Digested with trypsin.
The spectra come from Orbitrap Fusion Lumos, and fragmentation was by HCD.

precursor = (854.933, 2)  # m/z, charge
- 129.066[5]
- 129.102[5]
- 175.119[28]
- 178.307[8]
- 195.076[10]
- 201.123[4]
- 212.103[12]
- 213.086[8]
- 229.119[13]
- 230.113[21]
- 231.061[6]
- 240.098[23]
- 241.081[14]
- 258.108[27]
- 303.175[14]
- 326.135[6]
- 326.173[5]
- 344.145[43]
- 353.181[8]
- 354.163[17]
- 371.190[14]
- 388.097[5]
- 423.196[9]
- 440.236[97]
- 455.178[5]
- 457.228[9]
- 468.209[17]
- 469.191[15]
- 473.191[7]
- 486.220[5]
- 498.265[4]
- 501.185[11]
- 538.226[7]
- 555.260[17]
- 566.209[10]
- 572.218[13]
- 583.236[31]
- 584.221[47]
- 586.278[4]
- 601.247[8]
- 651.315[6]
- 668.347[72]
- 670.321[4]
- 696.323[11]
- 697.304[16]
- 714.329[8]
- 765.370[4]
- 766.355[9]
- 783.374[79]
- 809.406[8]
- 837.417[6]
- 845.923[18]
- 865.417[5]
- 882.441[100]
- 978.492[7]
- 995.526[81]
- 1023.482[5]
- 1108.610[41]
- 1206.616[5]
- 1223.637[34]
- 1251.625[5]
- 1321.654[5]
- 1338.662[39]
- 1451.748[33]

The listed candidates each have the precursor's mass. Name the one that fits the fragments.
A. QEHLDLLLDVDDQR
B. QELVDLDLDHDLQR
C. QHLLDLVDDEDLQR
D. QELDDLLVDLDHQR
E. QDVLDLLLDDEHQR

Answer: D
Ion matches (b and y): 4 for A, 8 for B, 2 for C, 18 for D and 3 for E.

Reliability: near certain, 99%
Fragment matches: 175.119 y1, 201.123 int. LD-CO, 229.119 int. LD, 230.113 a2, 231.061 int. DD, 240.098 b2-H2O, 241.081 b2-NH3, 258.108 b2, 303.175 y2, 344.145 int. LDD, 353.181 b3-H2O, 354.163 b3-NH3, 371.190 b3, 440.236 y3, 457.228 int. LDDL, 468.209 b4-H2O, 469.191 b4-NH3, 473.191 int. ELDD, 486.220 b4, 498.265 y8++, 555.260 y4, 583.236 b5-H2O, 584.221 b5-NH3, 601.247 b5, 651.315 y5-NH3, 668.347 y5, 696.323 b6-H2O, 697.304 b6-NH3, 714.329 b6, 765.370 y6-H2O, 766.355 y6-NH3, 783.374 y6, 809.406 b7-H2O, 845.923 precursor-H2O++, 865.417 y7-NH3, 882.441 y7, 978.492 y8-NH3, 995.526 y8, 1108.610 y9, 1206.616 y10-NH3, 1223.637 y10, 1338.662 y11, 1451.748 y12